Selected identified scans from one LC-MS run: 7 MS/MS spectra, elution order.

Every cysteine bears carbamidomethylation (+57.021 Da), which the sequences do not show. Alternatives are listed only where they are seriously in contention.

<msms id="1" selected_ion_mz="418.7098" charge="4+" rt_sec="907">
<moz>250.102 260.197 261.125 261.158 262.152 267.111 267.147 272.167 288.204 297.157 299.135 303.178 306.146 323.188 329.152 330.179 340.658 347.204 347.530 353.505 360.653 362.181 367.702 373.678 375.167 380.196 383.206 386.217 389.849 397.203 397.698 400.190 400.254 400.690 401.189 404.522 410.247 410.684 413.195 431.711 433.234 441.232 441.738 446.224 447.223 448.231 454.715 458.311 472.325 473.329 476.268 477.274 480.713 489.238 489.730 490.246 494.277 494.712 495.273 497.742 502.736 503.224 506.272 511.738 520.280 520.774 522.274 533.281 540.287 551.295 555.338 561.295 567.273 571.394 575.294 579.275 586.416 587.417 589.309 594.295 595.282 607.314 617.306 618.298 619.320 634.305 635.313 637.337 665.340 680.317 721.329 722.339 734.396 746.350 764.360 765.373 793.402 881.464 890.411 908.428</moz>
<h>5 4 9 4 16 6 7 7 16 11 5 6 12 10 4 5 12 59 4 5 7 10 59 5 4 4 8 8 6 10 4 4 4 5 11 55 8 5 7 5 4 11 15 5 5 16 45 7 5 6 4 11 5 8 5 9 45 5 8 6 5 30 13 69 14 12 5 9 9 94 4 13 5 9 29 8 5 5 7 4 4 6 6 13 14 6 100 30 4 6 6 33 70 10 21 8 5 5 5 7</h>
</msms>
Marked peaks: y5 (551.295) | b10^2 (511.738) | y3 (347.204) | y4 (494.277) | b9^2 (454.715) | b10-NH3^2 (503.224) | b7^2 (340.658) | int(GFT) (306.146) | b4-NH3 (297.157) | b8^2 (397.203) | y5-H2O (533.281) | y5-H2O^2 (267.147) | b9 (908.428) | b7 (680.317) | y8-NH3^2 (431.711) | y3-NH3 (330.179) | b8 (793.402) | b9-H2O (890.411) | b10-H2O^2 (502.736) | y4-H2O (476.268) | b5-H2O (433.234)
Rank 1: AGGKHNDLDNVGFTAR
Probability: 90%

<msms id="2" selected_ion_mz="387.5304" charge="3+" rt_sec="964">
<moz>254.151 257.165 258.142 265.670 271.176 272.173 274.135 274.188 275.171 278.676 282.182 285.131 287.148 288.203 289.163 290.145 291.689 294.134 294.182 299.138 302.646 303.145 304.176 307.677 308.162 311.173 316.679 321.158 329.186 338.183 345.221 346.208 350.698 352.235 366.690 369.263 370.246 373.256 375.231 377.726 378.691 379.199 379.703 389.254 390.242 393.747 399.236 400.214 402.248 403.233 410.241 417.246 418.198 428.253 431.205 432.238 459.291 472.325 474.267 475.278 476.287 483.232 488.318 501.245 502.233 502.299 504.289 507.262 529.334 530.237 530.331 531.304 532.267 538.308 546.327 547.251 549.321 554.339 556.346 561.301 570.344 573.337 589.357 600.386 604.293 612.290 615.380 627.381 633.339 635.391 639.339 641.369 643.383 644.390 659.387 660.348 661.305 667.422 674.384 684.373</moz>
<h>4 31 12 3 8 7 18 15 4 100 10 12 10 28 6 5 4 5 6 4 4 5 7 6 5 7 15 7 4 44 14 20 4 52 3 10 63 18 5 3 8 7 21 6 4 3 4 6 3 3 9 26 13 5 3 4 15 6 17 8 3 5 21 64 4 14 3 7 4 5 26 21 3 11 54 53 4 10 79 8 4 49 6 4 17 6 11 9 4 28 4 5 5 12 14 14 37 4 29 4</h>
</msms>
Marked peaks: y3 (501.245) | y2 (338.183) | b4^2 (274.135) | b5 (660.348) | b2-NH3 (287.148) | b2 (304.176) | y7^2 (507.262) | y2-NH3 (321.158) | b4-NH3 (530.237) | y3-H2O (483.232) | b3 (432.238)
Rank 1: FRQDLYYR
Probability: 90%

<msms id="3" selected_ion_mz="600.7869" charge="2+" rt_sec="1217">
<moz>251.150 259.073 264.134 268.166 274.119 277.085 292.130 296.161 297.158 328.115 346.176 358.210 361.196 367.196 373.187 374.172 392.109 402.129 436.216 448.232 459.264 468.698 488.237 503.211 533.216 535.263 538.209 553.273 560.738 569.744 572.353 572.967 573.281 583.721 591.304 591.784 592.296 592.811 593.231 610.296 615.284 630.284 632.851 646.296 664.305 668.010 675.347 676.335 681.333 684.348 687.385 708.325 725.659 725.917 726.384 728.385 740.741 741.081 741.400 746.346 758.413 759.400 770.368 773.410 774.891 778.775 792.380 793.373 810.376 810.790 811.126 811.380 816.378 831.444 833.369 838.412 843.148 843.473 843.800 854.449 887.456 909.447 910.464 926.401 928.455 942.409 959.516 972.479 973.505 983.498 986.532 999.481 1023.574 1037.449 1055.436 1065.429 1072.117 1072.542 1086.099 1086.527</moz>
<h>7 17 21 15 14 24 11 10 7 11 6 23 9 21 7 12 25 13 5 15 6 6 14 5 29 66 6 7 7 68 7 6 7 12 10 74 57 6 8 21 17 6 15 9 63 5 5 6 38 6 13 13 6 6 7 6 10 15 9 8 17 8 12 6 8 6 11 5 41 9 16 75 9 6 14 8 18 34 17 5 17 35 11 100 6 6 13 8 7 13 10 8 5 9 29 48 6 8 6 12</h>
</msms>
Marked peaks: p-H2O^2 (591.784) | y6-NH3 (664.305) | y7 (810.376) | y6 (681.333) | y8 (909.447) | y3 (367.196) | a2 (264.134) | y5 (610.296) | b2-H2O (274.119) | b3-NH3 (374.172) | b2 (292.130) | b3-H2O (373.187) | y4 (553.273) | b6-H2O (630.284) | b4-NH3 (503.211)
Rank 1: QYVEAGWYGK
Probability: 99%
Probably co-isolated: M(+15.99)EDFESSWR/2 at m/z 601.74, with b2 (277.085) | y2 (361.196) | b3 (392.109) | y3 (448.232) | y4 (535.263) | y7 (926.401) | y8 (1055.436)

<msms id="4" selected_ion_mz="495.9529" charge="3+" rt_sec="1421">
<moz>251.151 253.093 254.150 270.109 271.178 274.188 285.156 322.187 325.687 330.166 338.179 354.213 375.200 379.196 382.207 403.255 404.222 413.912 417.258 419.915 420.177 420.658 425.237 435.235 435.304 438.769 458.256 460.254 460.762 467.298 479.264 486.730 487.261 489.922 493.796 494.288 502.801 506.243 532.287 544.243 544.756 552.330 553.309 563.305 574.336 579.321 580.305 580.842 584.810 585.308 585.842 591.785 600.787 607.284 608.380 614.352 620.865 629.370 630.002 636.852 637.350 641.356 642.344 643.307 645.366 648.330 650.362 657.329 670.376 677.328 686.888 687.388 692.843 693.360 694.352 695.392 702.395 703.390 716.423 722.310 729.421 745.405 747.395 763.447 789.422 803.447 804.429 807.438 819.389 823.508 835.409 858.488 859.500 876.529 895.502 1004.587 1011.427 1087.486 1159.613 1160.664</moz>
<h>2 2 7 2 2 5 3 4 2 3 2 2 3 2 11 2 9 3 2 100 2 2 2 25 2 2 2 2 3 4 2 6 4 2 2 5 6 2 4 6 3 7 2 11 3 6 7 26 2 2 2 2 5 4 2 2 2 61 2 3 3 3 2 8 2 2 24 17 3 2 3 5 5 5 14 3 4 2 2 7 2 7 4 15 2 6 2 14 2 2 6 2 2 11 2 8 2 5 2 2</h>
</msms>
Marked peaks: y11^3 (419.915) | y11^2 (629.370) | y10^2 (580.842) | y3 (435.235) | y5 (650.362) | y6 (763.447) | y7 (876.529) | int(PGVQ) (382.207) | y8 (1004.587) | y9^2 (552.330) | int(PGV) (254.150) | y8^2 (502.801) | y12^2 iso1 (687.388) | y8-NH3^2 (494.288) | y12^2 (686.888) | int(GVQ) (285.156) | int(PGVQLL) (608.380) | y7^2 (438.769) | y7-NH3 (859.500) | y2 (338.179) | y12^3 (458.256) | y8-H2O^2 (493.796) | int(DPG) (270.109) | y5^2 (325.687)
Rank 1: LDPGVQLLSKPYR
Probability: 99%

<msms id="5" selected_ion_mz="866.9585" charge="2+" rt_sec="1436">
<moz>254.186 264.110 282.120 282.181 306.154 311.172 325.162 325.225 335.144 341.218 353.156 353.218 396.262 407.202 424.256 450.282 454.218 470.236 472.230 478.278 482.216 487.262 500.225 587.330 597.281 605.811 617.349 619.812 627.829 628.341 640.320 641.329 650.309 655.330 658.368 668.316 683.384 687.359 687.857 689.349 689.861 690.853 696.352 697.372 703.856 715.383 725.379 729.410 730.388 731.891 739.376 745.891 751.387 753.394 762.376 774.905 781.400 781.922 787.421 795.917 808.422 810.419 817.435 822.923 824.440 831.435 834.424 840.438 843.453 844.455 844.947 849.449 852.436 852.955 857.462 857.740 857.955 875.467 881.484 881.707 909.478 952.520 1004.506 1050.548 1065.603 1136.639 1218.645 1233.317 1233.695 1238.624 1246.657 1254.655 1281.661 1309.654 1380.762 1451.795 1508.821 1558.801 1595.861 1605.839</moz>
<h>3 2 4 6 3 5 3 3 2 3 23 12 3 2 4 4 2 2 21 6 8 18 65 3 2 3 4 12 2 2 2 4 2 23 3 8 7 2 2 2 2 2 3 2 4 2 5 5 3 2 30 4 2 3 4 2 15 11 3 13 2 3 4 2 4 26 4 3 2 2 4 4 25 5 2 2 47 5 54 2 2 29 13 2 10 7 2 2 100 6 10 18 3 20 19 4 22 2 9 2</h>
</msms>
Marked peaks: y13 (1233.695) | b5 (500.225) | y9 (881.484) | p-H2O^2 (857.955) | y10 (952.520) | b9 (852.436) | b4 (353.156) | y16 (1508.821) | a5 (472.230) | y14 (1380.762) | y5 (487.262) | b8 (781.400) | int(PALA) (353.218) | b13 (1246.657) | y11 (1065.603) | y17 (1595.861) | b5-H2O (482.216) | b7 (668.316) | y7 (683.384) | y12 (1136.639) | int(PAL) (282.181) | a9 (824.440) | y15 (1451.795) | b3 (282.120) | y13^2 (617.349) | b9-H2O (834.424) | a4 (325.162) | a7 (640.320) | b4-H2O (335.144) | b3-H2O (264.110) | b7-H2O (650.309) | b6 (597.281) | y5-NH3 (470.236) | b17 (1558.801)
Rank 1: HSGAFPALAPTPVPGASR
Probability: 99%

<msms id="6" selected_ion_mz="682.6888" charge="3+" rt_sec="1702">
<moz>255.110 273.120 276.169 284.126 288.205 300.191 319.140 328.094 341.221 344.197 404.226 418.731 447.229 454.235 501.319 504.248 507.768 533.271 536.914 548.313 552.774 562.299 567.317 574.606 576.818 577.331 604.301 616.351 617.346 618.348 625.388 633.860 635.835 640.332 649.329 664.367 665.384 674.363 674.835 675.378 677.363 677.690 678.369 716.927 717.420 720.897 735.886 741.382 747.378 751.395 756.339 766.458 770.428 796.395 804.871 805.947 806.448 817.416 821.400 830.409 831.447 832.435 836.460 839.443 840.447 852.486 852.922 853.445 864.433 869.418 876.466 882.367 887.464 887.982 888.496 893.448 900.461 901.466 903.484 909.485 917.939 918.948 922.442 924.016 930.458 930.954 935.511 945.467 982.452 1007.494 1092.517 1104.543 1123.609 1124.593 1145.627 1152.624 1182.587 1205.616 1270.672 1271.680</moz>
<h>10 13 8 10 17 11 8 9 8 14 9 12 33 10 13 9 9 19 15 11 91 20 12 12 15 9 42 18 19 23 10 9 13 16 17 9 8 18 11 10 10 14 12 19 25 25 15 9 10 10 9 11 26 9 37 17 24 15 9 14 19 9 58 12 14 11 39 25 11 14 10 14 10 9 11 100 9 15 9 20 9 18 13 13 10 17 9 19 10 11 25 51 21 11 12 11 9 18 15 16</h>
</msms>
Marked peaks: y7 (836.460) | y14^2 (770.428) | y13^2 (720.897) | y15^2 iso1 (806.448) | y10 (1123.609) | y10^2 (562.299) | y15^2 (805.947) | y11 iso1 (1271.680) | y5 (640.332) | y11 (1270.672) | b3 (273.120) | y11^2 (635.835) | y7^2 (418.731) | b3-H2O (255.110) | y16^2 (887.464) | y8 (935.511)
Rank 1: GNTYAVGLFSTVPVKDSYK
Probability: 99%
Probably co-isolated: FIPNPFSTASGAR/2 at m/z 682.85, with y7 (649.329) | y8 (796.395) | y9 (893.448) | y10 (1007.494) | y11 (1104.543)

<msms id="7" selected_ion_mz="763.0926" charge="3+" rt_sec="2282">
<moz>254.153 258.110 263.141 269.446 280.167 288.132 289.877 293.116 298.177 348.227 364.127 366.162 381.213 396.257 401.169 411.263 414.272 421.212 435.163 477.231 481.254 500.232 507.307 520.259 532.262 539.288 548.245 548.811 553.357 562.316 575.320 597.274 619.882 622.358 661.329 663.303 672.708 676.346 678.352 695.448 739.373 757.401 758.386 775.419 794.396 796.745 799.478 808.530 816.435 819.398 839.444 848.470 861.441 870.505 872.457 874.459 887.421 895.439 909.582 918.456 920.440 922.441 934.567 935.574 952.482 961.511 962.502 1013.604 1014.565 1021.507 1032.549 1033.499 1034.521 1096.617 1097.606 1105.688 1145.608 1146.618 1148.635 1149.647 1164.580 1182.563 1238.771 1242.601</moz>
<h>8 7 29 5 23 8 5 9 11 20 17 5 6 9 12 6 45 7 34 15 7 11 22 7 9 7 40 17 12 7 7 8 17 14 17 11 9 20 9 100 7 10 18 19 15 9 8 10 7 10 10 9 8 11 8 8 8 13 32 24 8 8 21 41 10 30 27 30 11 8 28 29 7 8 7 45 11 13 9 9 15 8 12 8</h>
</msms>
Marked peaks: y7 (695.448) | y4 (414.272) | y11 (1105.688) | y9 (909.582) | b2 (263.141) | b9 (918.456) | int(TPV-H2O) (280.167) | y7^2 (348.227) | b4 (477.231) | b11-H2O (1164.580) | y11^2 (553.357) | int(VDGE) (401.169) | b6 (663.303) | int(TPV) (298.177) | p-NH3^3 (757.401) | y8 (808.530) | y8-NH3^2 (396.257) | b8 (861.441) | b11 (1182.563) | int(VGYT) (421.212) | int(PVTL) (411.263)
Rank 1: VYVDGEVVGYTPVTLPALPIGK
Probability: 90%

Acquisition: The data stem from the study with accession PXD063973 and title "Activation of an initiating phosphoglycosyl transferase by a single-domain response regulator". Species sampled: Myxococcus xanthus DK 1622. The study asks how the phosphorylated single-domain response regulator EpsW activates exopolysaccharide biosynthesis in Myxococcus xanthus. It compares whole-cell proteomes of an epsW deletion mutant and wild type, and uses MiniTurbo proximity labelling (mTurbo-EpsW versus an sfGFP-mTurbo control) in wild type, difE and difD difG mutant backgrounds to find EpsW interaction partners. Recorded for this sample: strain: DK1622 background; material: cells. Protease for the digest: trypsin. Fragmentation was carried out by HCD, with Orbitrap Exploris 480 as the instrument.